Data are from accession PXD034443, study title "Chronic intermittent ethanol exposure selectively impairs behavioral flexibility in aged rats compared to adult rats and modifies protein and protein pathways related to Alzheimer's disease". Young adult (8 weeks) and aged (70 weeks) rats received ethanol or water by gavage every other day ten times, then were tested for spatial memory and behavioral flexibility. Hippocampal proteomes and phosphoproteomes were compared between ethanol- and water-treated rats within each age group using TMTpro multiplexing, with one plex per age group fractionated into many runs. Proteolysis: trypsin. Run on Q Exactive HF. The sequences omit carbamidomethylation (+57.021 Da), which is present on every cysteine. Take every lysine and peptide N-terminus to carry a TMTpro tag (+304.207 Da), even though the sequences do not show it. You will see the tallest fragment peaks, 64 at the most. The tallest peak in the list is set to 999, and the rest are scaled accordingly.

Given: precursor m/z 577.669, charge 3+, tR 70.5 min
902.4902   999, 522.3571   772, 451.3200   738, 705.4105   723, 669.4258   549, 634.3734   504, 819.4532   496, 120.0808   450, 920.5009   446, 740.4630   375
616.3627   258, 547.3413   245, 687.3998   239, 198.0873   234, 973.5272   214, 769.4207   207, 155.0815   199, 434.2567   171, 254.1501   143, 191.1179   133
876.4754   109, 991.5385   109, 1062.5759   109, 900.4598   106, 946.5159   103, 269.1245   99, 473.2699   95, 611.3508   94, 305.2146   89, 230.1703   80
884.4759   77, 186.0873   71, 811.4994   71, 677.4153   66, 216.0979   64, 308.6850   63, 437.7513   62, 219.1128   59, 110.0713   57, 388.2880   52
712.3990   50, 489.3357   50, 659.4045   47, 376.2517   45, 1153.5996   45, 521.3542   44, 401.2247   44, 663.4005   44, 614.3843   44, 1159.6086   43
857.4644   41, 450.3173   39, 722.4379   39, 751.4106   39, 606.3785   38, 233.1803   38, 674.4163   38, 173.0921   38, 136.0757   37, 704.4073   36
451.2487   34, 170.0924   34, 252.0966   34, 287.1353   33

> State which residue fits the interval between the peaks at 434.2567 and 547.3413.
Spacing 113.0846 -> leucine or isoleucine (L/I), residue mass 113.0841.

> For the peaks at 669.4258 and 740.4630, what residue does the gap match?
Observed 71.0372, residue mass 71.0371, matched to alanine (A).

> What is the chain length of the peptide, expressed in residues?
11 residues in total.

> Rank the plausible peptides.
ELSANTAAFAK (confidence 99%)

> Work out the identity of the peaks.
imm(F) (120.0808), int(TA-H2O) (155.0815), int(TA) (173.0921), int(AN) (186.0873), int(AF-CO) (191.1179), int(NT-H2O) (198.0873), int(NT) (216.0979), int(AF) (219.1128), int(ANT-H2O) (269.1245), int(ANT) (287.1353), tag ion (305.2146), b1 (434.2567), y1 (451.3200), y2 (522.3571), b2 (547.3413), a3 (606.3785), b3-H2O (616.3627), b3 (634.3734), y3 (669.4258), a4 (677.4153), b4-H2O (687.3998), b4 (705.4105), y4 (740.4630), y5 (811.4994), b5 (819.4532), b6-H2O (902.4902), b6 (920.5009), b7-H2O (973.5272), b7 (991.5385), b8 (1062.5759)

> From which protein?
Sorting nexin-2 (Snx2, F7ENB2), residues 336 to 346.

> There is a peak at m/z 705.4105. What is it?
mz=705.4105; ion=b4; description=the first 4 residues (ELSA), charge 1+

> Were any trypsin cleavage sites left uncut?
Missed cleavages: none.